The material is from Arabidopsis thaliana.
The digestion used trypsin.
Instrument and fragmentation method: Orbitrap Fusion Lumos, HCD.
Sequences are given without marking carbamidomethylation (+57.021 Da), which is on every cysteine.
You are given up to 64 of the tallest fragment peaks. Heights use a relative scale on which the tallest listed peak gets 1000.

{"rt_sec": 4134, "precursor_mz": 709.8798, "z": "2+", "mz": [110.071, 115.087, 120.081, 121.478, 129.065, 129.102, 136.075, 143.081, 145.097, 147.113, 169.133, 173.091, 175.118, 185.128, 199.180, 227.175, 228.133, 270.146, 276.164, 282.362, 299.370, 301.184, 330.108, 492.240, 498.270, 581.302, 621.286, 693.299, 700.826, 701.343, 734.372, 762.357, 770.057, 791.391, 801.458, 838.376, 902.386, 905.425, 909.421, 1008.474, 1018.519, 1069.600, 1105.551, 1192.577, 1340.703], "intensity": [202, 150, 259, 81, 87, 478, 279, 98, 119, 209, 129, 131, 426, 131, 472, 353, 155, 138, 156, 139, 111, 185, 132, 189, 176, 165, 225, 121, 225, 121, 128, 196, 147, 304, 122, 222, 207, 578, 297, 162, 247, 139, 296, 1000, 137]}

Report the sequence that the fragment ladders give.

Precursor m/z = 709.8798, charge = 2+, neutral mass = 1417.745 Da.

Beginning at water plus a proton (19.018), read the y ions from the C-terminus:
y1 175.118: +156.100 = R
y2 276.164: +101.046 = T
y4 492.240: +216.076 = a gap consistent with D + T, or E + S
y5 621.286: +129.046 = E
y6 734.372: +113.086 = L/I
y7 791.391: +57.019 = G
y8 905.425: +114.034 = N
y9 1018.519: +113.094 = L/I
y10 1105.551: +87.032 = S
y11 1192.577: +87.026 = S
Between the last y ion and the whole peptide (MH+): 226.18 = a gap consistent with L/I + L/I

What the steps support is <gap 226.18>SSLNGLE<gap 216.076>TR; they leave the rest open. L is written for L/I.

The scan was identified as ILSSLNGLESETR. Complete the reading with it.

Gap 226.18 -> IL (226.168)
Gap 216.076 -> SE (216.075)
The whole peptide comes to 1417.741 Da, against 1417.745 measured.

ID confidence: 99%
Assigned peaks:
175.118	y1
199.180	a2
227.175	b2
228.133	internal-LN
276.164	y2
492.240	y4
621.286	y5
734.372	y6
791.391	y7
905.425	y8
1018.519	y9
1105.551	y10
1192.577	y11